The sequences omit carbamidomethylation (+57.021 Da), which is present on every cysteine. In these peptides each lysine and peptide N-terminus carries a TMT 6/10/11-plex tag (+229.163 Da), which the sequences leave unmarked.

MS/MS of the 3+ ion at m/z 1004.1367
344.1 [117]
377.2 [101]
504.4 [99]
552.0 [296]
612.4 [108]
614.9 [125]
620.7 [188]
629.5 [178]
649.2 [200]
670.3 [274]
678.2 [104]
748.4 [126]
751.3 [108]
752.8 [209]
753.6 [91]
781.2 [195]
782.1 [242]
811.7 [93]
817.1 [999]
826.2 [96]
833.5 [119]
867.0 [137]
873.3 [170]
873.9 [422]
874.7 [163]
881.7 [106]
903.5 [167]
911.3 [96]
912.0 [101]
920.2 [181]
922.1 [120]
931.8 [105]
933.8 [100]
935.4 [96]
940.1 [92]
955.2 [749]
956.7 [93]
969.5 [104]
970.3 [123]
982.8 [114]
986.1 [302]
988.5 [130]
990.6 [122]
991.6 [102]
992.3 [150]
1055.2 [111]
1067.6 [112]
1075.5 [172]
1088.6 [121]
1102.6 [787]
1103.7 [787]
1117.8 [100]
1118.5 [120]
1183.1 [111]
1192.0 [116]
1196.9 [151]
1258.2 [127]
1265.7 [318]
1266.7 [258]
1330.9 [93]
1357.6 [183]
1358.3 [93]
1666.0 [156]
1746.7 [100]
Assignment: NSFM(ox)GEMDTVFGALYPAWVGSNESR
Assignment confidence: likely, 80%
Competing matches: NSFMGEM(ox)DTVFGALYPAWVGSNESR - long shot, 10%
Positional isomers that this scan does not fully resolve.
Source protein: Uncharacterized protein (PAPYR_7483, A0ABQ8UD57)
Observed mass: 3009.388 Da
Peak identities (first sequence): b1+ = 344.1, y10++ = 552.0, y6+ = 649.2, y7+ = 748.4, b12++ = 781.2, b13++ = 817.1, b14++ = 873.3, b6+ = 911.3, b15++ = 955.2, y9-NH3+ = 988.5, y10+ = 1102.6, y11+ = 1265.7, y11+ isotope = 1266.7, b10+ = 1357.6

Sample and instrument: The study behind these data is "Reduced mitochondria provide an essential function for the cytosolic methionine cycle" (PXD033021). The biological material was derived from Paratrimastix pyriformis. Recorded for this sample: material: cells; tmt channels: differential centrifugation subcellular fractions (LOPIT). Proteins were cut into peptides with trypsin. The measurements used Orbitrap Fusion as the mass spectrometer and CID for fragmentation. Fragment m/z values are accurate only to about 0.5.